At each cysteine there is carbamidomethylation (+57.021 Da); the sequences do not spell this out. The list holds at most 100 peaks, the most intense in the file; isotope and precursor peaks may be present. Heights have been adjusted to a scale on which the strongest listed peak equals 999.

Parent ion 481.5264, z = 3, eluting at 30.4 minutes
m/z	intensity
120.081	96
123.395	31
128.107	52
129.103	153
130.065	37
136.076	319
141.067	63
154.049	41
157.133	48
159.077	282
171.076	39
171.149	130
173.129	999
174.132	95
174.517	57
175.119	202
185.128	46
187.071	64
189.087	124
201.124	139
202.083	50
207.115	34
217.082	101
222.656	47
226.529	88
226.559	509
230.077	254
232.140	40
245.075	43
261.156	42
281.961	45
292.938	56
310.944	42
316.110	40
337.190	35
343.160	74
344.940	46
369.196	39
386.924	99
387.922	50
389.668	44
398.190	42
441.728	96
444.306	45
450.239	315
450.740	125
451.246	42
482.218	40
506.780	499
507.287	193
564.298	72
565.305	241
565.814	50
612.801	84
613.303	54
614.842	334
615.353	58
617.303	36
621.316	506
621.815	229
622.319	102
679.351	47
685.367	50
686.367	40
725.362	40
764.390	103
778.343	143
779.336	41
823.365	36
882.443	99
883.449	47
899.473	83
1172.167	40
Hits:
* DAEDAYYDMHGR [0.99]
PTMs: none
Matched intensity: 12%
Bond coverage: 6 of 11
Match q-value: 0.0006
Assignments: 136.08 Y immonium; 159.08 a_2; 175.12 y_1; 187.07 b_2; 232.14 y_2; 316.11 b_3; 369.20 y_3; 389.67 y_6^2

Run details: Sampled organism(s): Fomitopsis pinicola. The proteins had been digested by trypsin. Instrument used: Orbitrap Exploris 480.